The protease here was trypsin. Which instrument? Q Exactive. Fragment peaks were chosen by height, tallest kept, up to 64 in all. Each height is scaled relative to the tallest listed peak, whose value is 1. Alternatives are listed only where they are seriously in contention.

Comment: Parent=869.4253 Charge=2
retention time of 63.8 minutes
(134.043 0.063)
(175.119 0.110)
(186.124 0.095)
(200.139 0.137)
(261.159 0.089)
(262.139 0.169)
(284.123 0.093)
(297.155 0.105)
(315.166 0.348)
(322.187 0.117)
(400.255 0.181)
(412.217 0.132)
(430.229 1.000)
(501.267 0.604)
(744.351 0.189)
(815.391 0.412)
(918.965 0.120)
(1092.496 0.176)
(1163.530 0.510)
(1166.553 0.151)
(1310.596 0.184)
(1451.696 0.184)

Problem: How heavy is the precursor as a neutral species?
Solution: Using (m/z − 1.00728) × 2, the mass is 1736.836 Da.

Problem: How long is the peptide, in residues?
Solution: It has 17 residues.

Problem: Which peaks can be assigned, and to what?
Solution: 262.139 (y2 +DK); 430.229 (y4 +PA); 501.267 (y5 +A); 744.351 (y8 +GAD); 815.391 (y9 +A); 1092.496 (y11 +NY); 1163.530 (y12 +A); 1310.596 (y13 +F); 315.166 (b3 +LSN); 412.217 (y4-H2O); 297.155 (b3-H2O); 261.159 (int(LF)); 284.123 (int(DAP))

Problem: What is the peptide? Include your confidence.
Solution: LSNLFANYAGADAPADK
Reliability: high

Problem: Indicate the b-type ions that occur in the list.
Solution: b3.

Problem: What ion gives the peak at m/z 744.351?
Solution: m/z 744.351 is assigned as y8, that is, the last 8 residues (GADAPADK), charge 1+.

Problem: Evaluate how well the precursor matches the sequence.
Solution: From the calculated m/z, 869.4258, an error of -0.5 ppm follows.

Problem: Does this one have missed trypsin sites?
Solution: Zero missed sites.